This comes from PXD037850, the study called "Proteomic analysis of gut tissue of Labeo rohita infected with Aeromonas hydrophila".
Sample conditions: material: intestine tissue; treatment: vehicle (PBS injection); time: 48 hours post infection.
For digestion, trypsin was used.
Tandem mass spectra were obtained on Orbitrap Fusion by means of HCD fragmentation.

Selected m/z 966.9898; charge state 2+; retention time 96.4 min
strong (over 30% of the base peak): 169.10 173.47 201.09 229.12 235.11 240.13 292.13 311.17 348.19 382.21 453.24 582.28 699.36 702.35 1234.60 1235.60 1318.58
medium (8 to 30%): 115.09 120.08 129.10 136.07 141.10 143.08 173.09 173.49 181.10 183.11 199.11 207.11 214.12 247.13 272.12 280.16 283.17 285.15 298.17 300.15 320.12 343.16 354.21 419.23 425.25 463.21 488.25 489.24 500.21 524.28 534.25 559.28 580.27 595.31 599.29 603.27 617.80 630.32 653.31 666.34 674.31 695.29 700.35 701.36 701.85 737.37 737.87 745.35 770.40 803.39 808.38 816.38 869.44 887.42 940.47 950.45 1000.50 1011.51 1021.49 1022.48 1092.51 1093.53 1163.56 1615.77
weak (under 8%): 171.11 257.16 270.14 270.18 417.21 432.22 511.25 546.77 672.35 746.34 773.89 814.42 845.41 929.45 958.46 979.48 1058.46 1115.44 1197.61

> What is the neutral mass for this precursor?
Evaluating 2 × (m/z − 1.00728) gives 1931.965 Da.

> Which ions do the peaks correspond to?
247.13  y2+
699.36  y8+
770.40  y9+
235.11  b2+
348.19  b3+
419.23  b4+
534.25  b5+
803.39  b8+
950.45  b9+
1021.49  b10+
1163.56  b12+
1234.60  b13+
229.12  y2-H2O+
300.15  y3-H2O+
207.11  a2+
958.46  precursor-NH3++
214.12  internal AAA
240.13  internal AAP
270.14  internal PTA
272.12  internal AAE
285.15  internal AAAA
311.17  internal AAAP
343.16  internal AAAE
382.21  internal PAAAA
417.21  internal PTAF
453.24  internal PAAAAA
463.21  internal YLAD
488.25  internal PTAFA
120.08  F immonium
136.07  Y immonium
1235.60  b13+ isotope

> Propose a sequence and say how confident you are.
1. AYLADPTAFAAAAPAAAAAEV | 99%

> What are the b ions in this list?
b2, b3, b4, b5, b8, b9, b10, b12 and b13.

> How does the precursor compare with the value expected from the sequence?
The calculated m/z equals 966.9887; accordingly, the error equals +1.1 ppm.